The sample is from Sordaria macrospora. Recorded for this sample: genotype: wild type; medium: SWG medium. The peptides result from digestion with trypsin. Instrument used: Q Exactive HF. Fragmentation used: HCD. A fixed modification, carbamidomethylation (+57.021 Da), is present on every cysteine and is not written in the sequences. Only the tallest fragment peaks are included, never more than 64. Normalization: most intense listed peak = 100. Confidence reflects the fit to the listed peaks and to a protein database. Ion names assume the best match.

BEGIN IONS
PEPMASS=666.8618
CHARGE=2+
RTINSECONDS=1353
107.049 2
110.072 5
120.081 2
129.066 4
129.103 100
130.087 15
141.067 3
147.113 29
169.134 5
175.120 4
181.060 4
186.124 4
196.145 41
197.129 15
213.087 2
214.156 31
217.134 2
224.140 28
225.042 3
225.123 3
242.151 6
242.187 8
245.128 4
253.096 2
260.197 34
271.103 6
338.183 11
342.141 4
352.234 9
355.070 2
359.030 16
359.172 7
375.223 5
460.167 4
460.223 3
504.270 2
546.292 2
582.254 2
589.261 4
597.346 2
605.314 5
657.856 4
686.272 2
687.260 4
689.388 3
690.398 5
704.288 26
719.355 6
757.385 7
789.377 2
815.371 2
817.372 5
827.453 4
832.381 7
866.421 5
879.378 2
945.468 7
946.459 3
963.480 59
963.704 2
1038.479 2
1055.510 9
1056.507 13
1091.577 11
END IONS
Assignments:
- 120.081: imm(F)
- 129.103: y1-18
- 130.087: y1-17
- 147.113: y1
- 214.156: a2
- 217.134: int(PF-28)
- 224.140: b2-18
- 225.123: b2-17
- 242.151: b2
- 242.187: y2-18
- 245.128: int(PF)
- 260.197: y2
- 352.234: b3-18
- 359.172: int(PFN)
- 375.223: y3
- 460.167: int(NTED)
- 460.223: int(PFNT)
- 504.270: y4
- 546.292: y9^2
- 589.261: int(PFNTE)
- 597.346: b5-17
- 605.314: y5
- 657.856: prec-18^2
- 704.288: int(PFNTED)
- 719.355: y6
- 866.421: y7
- 945.468: y8-18
- 946.459: y8-17
- 963.480: y8
- 1055.510: b9-18
- 1056.507: b9-17
- 1091.577: y9
Match: QLKPFNTEDIK - 0.99
Elemental formula: C60H97N15O19 | Calculated mass: 1331.7085 Da | Precursor error: +0.4 ppm | Matched intensity: 71% | Cleavages seen: 9 of 10 | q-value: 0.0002 | Species: Sordaria macrospora | Precursor neutral mass: 1331.709 Da | Residues the ladder does not order: Q1-L2